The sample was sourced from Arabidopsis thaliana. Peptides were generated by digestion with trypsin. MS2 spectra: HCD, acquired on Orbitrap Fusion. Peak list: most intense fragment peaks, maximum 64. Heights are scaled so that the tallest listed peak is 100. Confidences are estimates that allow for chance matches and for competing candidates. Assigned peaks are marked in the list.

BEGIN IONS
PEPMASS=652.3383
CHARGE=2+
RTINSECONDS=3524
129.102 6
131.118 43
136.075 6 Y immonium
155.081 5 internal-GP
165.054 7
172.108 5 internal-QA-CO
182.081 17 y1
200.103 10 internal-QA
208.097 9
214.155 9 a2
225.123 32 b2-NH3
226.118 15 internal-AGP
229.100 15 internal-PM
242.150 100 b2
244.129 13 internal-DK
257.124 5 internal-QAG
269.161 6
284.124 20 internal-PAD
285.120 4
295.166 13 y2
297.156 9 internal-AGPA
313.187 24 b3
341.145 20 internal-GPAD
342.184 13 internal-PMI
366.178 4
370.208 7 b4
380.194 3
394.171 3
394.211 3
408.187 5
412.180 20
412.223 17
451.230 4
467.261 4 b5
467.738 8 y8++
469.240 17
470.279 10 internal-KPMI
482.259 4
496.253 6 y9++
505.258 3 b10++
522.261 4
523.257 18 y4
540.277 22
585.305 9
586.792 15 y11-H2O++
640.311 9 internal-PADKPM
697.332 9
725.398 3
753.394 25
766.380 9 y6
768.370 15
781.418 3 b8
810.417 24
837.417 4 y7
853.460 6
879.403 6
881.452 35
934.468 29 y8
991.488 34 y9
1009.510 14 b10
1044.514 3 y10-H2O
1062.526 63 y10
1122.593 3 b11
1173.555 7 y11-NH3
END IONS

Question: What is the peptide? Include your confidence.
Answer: IQAGPADKPMIY (confident)

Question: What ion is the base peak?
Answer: Ion: b2. m/z: 242.150. Corresponds to the first 2 residues (IQ), charge 1+.

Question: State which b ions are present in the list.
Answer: b2, b3, b4, b5, b8, b10 and b11.

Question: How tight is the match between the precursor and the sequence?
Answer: The m/z calculates to 652.3394, so the error is -1.7 ppm.